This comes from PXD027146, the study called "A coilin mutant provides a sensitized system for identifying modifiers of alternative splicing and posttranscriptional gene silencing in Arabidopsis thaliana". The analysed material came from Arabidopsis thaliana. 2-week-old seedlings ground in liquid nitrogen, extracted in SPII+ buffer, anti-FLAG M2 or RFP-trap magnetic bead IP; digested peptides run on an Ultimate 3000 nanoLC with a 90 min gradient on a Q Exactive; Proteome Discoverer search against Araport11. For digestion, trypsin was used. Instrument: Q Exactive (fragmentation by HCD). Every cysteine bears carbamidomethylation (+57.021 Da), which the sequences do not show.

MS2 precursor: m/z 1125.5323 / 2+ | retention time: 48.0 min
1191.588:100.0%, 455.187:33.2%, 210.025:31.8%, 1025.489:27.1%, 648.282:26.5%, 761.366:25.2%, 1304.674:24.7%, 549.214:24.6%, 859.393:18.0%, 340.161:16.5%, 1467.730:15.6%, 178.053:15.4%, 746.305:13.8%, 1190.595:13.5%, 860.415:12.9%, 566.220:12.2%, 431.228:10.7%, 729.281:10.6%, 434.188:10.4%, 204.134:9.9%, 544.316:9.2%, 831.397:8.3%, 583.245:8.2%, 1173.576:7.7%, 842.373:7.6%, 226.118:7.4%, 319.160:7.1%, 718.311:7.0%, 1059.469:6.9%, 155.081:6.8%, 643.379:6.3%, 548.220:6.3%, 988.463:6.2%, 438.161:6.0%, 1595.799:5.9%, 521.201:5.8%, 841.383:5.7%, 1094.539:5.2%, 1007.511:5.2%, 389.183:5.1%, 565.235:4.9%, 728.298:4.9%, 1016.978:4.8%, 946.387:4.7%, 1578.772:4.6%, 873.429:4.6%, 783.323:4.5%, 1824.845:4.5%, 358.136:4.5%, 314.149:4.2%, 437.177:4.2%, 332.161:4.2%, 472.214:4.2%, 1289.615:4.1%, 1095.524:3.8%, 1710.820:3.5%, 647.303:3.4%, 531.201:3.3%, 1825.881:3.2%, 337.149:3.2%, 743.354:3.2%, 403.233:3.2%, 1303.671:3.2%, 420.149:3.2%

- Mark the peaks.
  155.081 PG internal
204.134 y2
226.118 PGA internal
314.149 PSF-18 internal
319.160 y3
332.161 PSF internal
337.149 b4-18
340.161 PGAN internal
358.136 NDQ internal
431.228 PSFV internal
434.188 y4
455.187 PGAND internal
521.201 NDQY internal
531.201 y5-18
544.316 PSFVI internal
549.214 y5
583.245 PGANDQ internal
643.379 PSFVIV internal
648.282 y6
743.354 y7-18
761.366 y7
783.323 b8
946.387 b9
1007.511 y9
1016.978 y19-17^2
1025.489 y19^2
1059.469 b10
1094.539 y10
1173.576 y11-18
1191.588 y11
1304.674 y12
1467.730 y13
1578.772 y14-17
1595.799 y14
1710.820 y15

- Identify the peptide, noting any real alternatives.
  AEPGANDQYLPSFVIVDDN[Deamidated]GK (prob. 99%)

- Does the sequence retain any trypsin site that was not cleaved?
  No missed sites.

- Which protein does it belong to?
  Probable 2,3-bisphosphoglycerate-independent phosphoglycerate mutase 2 (PGM2, Q9M9K1), residues 250 to 270.

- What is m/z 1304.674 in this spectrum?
  At m/z 1304.674 the ion is y12, which denotes the last 12 residues (LPSFVIVDDNGK), charge 1+.